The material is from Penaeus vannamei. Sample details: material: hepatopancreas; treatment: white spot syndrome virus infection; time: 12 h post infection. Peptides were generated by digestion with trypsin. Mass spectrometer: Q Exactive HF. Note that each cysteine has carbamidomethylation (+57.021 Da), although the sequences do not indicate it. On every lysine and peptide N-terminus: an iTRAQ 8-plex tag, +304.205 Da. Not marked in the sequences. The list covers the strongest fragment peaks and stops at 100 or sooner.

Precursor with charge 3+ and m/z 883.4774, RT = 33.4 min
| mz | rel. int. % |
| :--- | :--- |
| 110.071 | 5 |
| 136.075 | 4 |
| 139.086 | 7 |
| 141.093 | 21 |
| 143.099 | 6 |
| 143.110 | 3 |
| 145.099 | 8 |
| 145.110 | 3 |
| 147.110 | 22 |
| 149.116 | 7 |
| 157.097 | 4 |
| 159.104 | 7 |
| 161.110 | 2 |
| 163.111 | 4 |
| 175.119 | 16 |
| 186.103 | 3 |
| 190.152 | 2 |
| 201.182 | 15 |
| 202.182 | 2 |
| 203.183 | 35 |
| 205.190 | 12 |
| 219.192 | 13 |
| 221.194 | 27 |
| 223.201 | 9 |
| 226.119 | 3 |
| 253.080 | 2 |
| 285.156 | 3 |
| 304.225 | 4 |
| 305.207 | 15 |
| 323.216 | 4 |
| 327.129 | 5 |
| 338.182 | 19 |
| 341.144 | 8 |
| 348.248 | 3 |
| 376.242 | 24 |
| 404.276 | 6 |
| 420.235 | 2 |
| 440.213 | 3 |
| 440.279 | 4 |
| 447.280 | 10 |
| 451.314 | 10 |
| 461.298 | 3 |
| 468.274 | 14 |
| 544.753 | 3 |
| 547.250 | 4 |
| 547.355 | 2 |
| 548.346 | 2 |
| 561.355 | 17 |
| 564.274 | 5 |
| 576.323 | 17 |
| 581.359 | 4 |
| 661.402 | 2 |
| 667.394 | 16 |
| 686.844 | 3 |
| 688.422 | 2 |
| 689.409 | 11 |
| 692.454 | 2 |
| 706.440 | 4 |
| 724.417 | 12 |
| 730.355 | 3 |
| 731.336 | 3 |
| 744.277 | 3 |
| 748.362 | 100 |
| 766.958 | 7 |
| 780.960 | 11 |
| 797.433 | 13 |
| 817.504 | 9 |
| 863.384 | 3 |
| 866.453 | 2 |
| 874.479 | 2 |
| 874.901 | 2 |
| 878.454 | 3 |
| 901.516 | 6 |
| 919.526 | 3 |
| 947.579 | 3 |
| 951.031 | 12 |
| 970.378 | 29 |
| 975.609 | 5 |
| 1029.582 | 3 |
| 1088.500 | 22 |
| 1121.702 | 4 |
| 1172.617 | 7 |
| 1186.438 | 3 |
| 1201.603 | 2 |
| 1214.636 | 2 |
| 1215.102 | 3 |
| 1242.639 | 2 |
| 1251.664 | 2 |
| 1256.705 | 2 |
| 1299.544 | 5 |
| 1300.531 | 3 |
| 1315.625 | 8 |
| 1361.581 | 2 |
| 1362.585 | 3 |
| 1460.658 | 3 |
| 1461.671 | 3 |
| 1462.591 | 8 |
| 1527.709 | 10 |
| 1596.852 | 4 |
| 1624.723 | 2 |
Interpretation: AAEIKPDNLPQDPSPEYR
Confidence: confident, 99%
Lower-ranked matches: -
Calculated mass: 2647.4067 Da
Error: +1.4 ppm
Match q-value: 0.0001
Organism: Penaeus vannamei
Cleavage: one end was not made by the enzyme
Residues whose order the peaks leave open: P6-D7, P10-Q11, P13-S14, P15-E16
Fragment ions: imm Y 136.075 | y1 175.119 | internal-PQ 226.119 | internal-PDN 327.129 | y2 338.182 | internal-PQD 341.144 | a1 348.248 | b1 376.242 | internal-PDNL 440.213 | b2 447.280 | y9^2 544.753 | y4-NH3 547.250 | b5^2 561.355 | y4 564.274 | b3 576.323 | b7^2 667.394 | b4 689.409 | b8^2 724.417 | y6-H2O 730.355 | y6-NH3 731.336 | y6 748.362 | b9^2 780.960 | y7 863.384 | b12^2 951.031 | y9 1088.500 | b5 1121.702 | y10 1201.603 | y11 1315.625 | y13 1527.709